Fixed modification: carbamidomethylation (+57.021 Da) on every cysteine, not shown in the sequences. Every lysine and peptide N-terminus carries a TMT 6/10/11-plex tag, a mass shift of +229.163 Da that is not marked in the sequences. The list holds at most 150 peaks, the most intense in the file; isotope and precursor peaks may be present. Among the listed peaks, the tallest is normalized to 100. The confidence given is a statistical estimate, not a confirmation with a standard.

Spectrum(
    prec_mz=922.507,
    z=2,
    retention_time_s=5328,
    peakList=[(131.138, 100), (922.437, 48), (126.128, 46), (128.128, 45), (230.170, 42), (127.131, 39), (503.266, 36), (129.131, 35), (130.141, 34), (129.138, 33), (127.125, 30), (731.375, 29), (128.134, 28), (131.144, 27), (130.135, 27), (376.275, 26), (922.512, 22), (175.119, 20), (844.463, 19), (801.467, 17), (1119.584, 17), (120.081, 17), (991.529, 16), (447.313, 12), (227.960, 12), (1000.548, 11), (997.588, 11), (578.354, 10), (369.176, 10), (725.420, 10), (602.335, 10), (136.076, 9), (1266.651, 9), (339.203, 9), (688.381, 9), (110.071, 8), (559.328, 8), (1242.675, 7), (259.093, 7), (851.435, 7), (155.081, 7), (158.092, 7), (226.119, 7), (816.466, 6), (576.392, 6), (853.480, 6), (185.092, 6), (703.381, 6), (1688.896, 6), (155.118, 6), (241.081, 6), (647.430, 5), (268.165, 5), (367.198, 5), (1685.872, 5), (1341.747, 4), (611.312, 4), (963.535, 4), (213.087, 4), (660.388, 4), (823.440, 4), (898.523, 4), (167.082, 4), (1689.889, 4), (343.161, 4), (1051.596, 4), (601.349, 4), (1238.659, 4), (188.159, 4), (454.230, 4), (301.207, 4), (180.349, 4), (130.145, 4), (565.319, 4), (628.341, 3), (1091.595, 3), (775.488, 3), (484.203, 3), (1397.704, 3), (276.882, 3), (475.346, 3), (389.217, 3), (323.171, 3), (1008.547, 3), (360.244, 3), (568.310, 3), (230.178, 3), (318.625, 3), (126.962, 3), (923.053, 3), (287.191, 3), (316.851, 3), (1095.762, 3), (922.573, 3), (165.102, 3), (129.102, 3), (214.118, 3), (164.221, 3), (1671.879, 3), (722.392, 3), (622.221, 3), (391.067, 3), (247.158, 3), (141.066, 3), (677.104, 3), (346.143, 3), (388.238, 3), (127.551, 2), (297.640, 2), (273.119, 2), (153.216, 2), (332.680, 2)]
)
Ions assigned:
- y1 +K, 376.275
- y2 +A, 447.313
- y3 +M, 578.354
- y4 +F, 725.420
- y5 +Q, 853.480
- y6 +F, 1000.548
- y8 +EL, 1242.675
- y9 +V, 1341.747
- b1 +G, 287.191
- b2 +T, 388.238
- b3 +D, 503.266
- b4 +V, 602.335
- b5 +E, 731.375
- b6 +L, 844.463
- b7 +F, 991.529
- b8 +Q, 1119.584
- b9 +F, 1266.651
- b10 +M, 1397.704
- a2, 360.244
- a5, 703.381
- a6, 816.466
- a7, 963.535
- a8, 1091.595
- a9, 1238.659
- internal LFQ, 389.217
- imm F, 120.081
- intact tag, 230.170
- reporter ion, 126.128
- reporter ion, 127.125
- reporter ion, 127.131
- reporter ion, 128.128
- reporter ion, 128.134
- reporter ion, 129.131
- reporter ion, 129.138
- reporter ion, 130.135
- reporter ion, 130.141
- reporter ion, 130.145
- reporter ion, 131.138
- reporter ion, 131.144
ID: GTDVELFQFMAK
Match confidence: almost certain
Modifications: only the fixed ones; Monoisotopic mass: 1842.9956 Da; Share of listed intensity explained: 65%; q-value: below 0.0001; Residues whose order the peaks leave open: none

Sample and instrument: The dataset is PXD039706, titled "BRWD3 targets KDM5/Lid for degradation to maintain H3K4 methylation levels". The sample was obtained from Drosophila melanogaster. Sample conditions: material: embryos; time: 18-24 h after egg laying; extract: anti-HA immunoprecipitation; mixed conditions: BRWD3-HA IP and Oregon-R control IP, 3 replicates each. For digestion, trypsin was used. The instrument in this experiment was Orbitrap Fusion; ions were fragmented by HCD.